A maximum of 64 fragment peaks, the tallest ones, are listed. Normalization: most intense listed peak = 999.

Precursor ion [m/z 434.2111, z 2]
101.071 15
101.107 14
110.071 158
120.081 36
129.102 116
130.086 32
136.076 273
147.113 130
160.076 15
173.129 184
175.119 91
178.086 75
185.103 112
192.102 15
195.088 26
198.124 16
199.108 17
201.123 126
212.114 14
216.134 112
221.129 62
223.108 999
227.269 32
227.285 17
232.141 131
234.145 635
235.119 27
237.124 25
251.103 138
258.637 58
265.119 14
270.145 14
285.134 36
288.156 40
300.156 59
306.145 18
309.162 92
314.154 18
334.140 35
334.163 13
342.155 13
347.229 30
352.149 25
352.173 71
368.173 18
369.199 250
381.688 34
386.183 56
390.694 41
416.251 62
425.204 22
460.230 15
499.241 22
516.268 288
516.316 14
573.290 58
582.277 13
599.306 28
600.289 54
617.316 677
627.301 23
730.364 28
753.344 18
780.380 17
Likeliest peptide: SYTFHGR
Confidence: 99%
Mods: none; Backbone bonds with an ion: 6 of 6; Measured neutral mass: 866.408 Da; Order not fixed by the main ion series: none
Peak annotations:
- y1, 175.119
- y2, 232.141
- y3, 369.199
- y4, 516.268
- y4(2+), 258.637
- y5, 617.316
- y5(2+), 309.162
- y6, 780.380
- y6(2+), 390.694
- b2, 251.103
- b3, 352.149
- y3-NH3, 352.173
- y4-NH3, 499.241
- y5-H2O, 599.306
- y5-NH3, 600.289
- y5-H2O(2+), 300.156
- y6-H2O(2+), 381.688
- b3-H2O, 334.140
- a2, 223.108
- p-H2O(2+), 425.204
- internal-HG, 195.088
- internal-YT-CO, 237.124
- internal-YT, 265.119
- internal-FH, 285.134
- internal-FHG, 342.155
- internal-TFH-H2O, 368.173
- internal-TFH, 386.183
- H immonium, 110.071
- F immonium, 120.081
- Y immonium, 136.076

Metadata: Digestion of the proteins employed trypsin. Fragmentation used: HCD.